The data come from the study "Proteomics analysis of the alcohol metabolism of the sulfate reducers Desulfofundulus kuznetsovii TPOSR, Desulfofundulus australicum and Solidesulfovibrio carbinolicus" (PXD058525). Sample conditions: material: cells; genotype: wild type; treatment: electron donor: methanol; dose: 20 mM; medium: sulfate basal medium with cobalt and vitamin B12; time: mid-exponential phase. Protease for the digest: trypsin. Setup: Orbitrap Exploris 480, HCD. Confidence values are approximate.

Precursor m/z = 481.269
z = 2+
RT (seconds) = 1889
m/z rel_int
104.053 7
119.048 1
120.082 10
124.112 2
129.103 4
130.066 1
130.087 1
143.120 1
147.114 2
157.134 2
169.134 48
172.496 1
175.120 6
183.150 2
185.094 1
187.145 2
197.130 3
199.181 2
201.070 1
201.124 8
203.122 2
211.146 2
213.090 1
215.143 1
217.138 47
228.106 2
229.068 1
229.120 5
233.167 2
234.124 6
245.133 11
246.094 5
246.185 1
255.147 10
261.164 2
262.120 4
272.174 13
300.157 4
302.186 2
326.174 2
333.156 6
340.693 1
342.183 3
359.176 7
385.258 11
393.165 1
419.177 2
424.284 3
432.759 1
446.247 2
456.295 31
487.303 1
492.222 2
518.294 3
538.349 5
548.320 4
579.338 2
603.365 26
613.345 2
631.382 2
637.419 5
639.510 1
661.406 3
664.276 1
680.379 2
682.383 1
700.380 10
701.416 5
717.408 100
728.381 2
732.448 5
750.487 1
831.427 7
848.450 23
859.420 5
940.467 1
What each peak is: y1 +R = 175.120; y2 +P = 272.174; y3 +L = 385.258; y4 +A = 456.295; y5 +F = 603.365; y5^2+ = 302.186; y6 +N = 717.408; y7 +M = 848.450; b2 +LM = 245.133; b3 +N = 359.176; y2-NH3 = 255.147; y6-NH3 = 700.380; y7-NH3 = 831.427; a2 = 217.138; int. LP-CO = 183.150; int. LP = 211.146; int. NF-CO = 234.124; int. MN = 246.094; int. NF = 262.120; int. NFA = 333.156; imm(M) = 104.053; imm(F) = 120.082
Possible peptides:
1. LMNFALPR	0.99
Mods: none
Molecular formula: C44H72N12O10S
Monoisotopic mass: 960.5215 Da
Residues the ladder does not order: none